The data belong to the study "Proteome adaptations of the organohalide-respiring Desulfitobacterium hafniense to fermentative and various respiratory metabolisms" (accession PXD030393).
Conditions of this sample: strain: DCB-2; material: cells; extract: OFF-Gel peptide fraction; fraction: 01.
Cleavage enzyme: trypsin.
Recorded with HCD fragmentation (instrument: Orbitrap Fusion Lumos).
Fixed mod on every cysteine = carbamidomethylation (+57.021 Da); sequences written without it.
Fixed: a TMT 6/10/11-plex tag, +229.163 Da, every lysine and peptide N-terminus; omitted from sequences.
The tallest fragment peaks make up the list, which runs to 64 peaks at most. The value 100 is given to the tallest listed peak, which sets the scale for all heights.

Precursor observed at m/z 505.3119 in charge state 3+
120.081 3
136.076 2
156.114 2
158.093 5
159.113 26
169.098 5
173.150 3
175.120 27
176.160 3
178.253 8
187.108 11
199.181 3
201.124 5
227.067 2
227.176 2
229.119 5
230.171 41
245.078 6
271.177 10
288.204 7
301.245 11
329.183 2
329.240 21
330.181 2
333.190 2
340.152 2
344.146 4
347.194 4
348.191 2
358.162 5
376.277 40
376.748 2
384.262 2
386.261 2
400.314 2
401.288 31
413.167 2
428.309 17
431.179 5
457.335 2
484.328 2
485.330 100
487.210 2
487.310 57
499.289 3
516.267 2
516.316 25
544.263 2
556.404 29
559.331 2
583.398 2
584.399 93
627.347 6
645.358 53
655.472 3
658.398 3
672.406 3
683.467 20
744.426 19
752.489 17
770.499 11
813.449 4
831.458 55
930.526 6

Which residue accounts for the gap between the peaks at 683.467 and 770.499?
Difference 87.032, in line with serine (S) (residue mass 87.032).

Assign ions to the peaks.
y1+ +R = 175.120; y2+ +L = 288.204; y3+ +L = 401.288; y4+ +D = 516.316; y5+ +E = 645.358; y6+ +V = 744.426; y7+ +S = 831.458; y8+ +V = 930.526; b1+ +V = 329.240; b2+ +V = 428.309; b3+ +G = 485.330; b4+ +V = 584.399; b5+ +V = 683.467; b6+ +S = 770.499; y1-NH3+ = 158.093; y2-NH3+ = 271.177; y3-NH3+ = 384.262; y4-NH3+ = 499.289; y5-H2O+ = 627.347; y7-H2O+ = 813.449; b6-H2O+ = 752.489; a1+ = 301.245; a2+ = 400.314; a3+ = 457.335; a4+ = 556.404; a5+ = 655.472; internal VS-CO = 159.113; internal VS-H2O = 169.098; internal VS = 187.108; internal LL-CO = 199.181; internal VE-CO = 201.124; internal ED-H2O = 227.067; internal LL = 227.176; internal VE = 229.119; internal ED = 245.078; internal EDL-H2O = 340.152; internal VED = 344.146; internal EDL = 358.162; internal SVED = 431.179; tag ion = 230.171

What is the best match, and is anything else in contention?
1. VVGVVSVEDLLR [99%]

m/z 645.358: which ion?
m/z 645.358 is y5+: the last 5 residues (EDLLR), charge 1+.

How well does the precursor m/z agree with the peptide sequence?
The theoretical m/z is 505.3099, which gives an error of +4.0 ppm.